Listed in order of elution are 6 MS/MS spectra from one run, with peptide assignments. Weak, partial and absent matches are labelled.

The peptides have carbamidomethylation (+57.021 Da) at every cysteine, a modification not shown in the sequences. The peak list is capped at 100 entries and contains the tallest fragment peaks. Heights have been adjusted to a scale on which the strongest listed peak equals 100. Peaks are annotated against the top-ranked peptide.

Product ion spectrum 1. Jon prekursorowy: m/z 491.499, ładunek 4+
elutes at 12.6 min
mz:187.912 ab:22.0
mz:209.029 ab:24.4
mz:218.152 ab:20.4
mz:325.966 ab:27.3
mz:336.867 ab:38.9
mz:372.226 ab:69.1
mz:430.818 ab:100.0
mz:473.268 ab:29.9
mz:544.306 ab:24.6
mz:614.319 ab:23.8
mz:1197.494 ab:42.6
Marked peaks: 218.15 is y2; 372.23 is y4; 473.27 is y5; 544.31 is y6
Sequence: KVDSTSADNKSTNAATPGAK
P(correct): 60%
Close rivals: none in contention
Neutral mass: 1961.967 Da

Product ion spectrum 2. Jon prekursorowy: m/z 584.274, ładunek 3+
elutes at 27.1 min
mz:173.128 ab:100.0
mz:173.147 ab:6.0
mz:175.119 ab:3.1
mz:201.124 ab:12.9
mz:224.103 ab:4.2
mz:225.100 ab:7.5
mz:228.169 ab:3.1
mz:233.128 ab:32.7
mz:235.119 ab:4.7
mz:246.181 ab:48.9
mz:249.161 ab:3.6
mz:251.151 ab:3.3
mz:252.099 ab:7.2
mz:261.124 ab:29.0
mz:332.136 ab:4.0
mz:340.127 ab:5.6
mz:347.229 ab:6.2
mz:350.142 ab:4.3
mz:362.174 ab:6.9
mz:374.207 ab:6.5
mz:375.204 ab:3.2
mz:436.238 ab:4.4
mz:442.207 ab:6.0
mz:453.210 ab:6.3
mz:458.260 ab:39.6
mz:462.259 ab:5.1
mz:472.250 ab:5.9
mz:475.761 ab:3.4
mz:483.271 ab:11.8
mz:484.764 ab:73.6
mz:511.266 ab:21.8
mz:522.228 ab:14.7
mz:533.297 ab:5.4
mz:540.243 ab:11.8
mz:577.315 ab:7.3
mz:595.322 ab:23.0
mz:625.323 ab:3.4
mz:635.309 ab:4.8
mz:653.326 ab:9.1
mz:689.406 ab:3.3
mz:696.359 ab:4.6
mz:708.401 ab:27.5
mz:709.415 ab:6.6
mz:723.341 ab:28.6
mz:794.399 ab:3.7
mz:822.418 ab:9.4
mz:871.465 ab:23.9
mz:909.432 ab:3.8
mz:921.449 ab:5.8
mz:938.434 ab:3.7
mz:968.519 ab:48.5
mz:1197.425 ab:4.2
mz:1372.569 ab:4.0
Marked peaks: 347.23 is y3; 462.26 is y4; 533.30 is y5; 696.36 is y6; 225.10 is b2; 340.13 is b3; 453.21 is b4; 540.24 is b5; 653.33 is b6; 921.45 is y8-NH3; 522.23 is b5-H2O; 635.31 is b6-H2O
Sequence: HSDISLCQNYADSLK
P(correct): 90%
Close rivals: none in contention
Neutral mass: 1749.800 Da
Probably co-isolated: SIPYIHPDVK (2+), giving 201.12 is b2; 246.18 is y2; 458.26 is y4; 595.32 is y5; 871.47 is y7; 968.52 is y8

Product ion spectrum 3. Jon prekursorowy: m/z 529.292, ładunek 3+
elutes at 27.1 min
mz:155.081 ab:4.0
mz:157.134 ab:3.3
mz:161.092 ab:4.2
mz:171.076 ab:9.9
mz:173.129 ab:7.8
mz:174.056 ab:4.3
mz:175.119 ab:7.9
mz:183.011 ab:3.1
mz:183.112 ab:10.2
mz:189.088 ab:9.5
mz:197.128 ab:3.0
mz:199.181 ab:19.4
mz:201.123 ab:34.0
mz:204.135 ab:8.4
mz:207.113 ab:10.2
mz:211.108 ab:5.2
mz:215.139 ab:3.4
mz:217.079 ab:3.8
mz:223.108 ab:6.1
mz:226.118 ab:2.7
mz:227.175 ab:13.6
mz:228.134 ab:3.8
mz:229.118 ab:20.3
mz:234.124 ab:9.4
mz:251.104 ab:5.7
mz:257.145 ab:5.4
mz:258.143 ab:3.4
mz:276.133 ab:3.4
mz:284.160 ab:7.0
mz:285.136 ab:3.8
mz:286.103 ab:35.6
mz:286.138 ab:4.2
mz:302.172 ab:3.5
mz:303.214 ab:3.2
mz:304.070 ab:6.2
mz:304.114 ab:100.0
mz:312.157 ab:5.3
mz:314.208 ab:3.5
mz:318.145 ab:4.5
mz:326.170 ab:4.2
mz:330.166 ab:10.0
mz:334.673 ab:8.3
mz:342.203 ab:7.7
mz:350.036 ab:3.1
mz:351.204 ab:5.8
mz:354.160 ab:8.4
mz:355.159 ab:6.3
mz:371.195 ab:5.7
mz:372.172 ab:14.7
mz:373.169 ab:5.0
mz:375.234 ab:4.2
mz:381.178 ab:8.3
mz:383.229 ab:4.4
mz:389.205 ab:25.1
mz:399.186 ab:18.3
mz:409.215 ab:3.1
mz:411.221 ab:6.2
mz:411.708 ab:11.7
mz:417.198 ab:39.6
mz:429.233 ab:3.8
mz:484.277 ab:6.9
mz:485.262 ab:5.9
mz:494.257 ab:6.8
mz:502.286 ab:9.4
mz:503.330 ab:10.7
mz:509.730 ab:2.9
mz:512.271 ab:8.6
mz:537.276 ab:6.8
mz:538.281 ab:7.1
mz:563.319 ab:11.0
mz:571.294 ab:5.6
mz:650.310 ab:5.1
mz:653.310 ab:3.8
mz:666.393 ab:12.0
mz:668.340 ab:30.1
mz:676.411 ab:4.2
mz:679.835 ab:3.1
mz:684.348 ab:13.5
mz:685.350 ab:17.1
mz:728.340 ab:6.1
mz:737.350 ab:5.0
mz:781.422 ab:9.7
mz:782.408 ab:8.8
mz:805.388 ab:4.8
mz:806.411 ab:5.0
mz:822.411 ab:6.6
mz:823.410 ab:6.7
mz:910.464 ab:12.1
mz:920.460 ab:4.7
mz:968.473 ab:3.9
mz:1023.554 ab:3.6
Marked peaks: 303.21 is y2; 503.33 is y4; 666.39 is y5; 781.42 is y6; 910.46 is y7; 1023.55 is y8; 512.27 is y8²⁺; 563.32 is b5; 676.41 is b6; 685.35 is y11-NH3²⁺; 183.11 is b2-NH3; 383.23 is b4-NH3
Sequence: KALSYLEDYSLRK
P(correct): 90%
Close rivals: none in contention
Neutral mass: 1584.854 Da

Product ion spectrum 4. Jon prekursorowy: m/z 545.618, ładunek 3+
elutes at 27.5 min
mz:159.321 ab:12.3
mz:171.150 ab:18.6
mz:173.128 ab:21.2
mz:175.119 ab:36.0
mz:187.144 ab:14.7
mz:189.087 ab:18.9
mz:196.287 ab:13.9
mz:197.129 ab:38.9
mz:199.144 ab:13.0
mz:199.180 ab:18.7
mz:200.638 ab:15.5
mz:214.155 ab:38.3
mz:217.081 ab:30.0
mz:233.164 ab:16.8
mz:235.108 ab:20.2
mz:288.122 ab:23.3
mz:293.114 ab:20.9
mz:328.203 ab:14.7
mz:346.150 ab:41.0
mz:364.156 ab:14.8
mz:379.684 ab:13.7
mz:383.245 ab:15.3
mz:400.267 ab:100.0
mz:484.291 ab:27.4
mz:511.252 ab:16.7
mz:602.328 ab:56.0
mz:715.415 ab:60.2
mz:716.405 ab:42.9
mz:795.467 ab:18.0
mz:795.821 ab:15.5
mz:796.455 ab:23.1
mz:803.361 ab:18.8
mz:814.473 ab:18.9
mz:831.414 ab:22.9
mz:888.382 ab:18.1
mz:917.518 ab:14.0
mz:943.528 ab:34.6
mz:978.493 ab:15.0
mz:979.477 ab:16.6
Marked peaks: 175.12 is y1; 400.27 is y3; 200.64 is y3²⁺; 602.33 is y5; 715.42 is y6; 814.47 is y7; 943.53 is y8; 383.25 is y3-NH3; 796.46 is y7-H2O; 511.25 is b5-H2O; 803.36 is b7-H2O; 214.16 is a2; 189.09 is internal SE-CO; 217.08 is internal SE; 235.11 is internal AY; 288.12 is internal SEA; 293.11 is internal YE
Sequence: QISEAYEVLSDPKR
P(correct): 90%
Close rivals: none in contention
Neutral mass: 1633.832 Da

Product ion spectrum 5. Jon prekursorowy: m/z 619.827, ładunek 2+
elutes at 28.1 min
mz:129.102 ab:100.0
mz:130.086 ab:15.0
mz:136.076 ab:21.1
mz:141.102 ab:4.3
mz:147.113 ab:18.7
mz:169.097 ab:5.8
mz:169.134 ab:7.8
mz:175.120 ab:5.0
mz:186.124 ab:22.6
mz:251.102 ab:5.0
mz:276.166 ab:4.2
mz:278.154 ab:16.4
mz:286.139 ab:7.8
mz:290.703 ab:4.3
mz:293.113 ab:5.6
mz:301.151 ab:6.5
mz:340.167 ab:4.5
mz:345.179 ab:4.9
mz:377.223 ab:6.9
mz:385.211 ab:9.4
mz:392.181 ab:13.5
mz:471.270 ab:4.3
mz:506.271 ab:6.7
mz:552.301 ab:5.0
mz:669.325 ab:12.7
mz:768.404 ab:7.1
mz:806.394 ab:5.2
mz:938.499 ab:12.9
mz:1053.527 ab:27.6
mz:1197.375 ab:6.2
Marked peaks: 147.11 is y1; 278.15 is y2; 377.22 is y3; 506.27 is y4; 669.33 is y5; 768.40 is y6; 938.50 is y8; 1053.53 is y9; 186.12 is b2; 301.15 is b3; 129.10 is y1-H2O; 130.09 is y1-NH3; 169.10 is b2-NH3; 340.17 is b4-H2O; 286.14 is internal DGL; 293.11 is internal YE; 385.21 is internal DGLV; 392.18 is internal VYE; 136.08 is Imm-Y
Sequence: GKDGLVYEVMK
P(correct): 99%
Close rivals: none in contention
Neutral mass: 1237.639 Da

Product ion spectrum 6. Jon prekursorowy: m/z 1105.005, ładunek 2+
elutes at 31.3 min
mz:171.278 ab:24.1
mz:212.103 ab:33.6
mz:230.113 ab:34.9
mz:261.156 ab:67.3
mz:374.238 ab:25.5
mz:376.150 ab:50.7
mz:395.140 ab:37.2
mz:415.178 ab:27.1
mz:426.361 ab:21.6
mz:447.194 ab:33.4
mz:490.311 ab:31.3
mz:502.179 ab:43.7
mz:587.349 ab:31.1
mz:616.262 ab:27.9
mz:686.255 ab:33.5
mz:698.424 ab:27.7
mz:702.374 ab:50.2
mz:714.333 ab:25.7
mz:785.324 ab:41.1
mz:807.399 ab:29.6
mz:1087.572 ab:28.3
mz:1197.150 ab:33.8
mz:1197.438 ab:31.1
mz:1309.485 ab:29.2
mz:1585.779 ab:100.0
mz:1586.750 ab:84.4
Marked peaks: 261.16 is y2; 374.24 is y3; 587.35 is y5; 702.37 is y6; 1585.78 is y14; 230.11 is b2; 1309.49 is b11; 212.10 is b2-H2O; 376.15 is b3-NH3; 447.19 is b4-NH3; 395.14 is internal YAC; 686.26 is internal PCNANE
Sequence: QTYACPCNANEVVDNVINK
P(correct): 90%
Close rivals: none in contention
Neutral mass: 2207.995 Da

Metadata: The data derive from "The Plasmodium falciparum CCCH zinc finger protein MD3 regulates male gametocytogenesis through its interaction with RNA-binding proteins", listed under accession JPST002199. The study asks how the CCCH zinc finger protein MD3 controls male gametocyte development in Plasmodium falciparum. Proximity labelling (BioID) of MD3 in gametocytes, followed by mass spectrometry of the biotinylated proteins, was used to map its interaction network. Sample details: organism: Plasmodium falciparum. Digest: trypsin. Fragment ions were generated by HCD.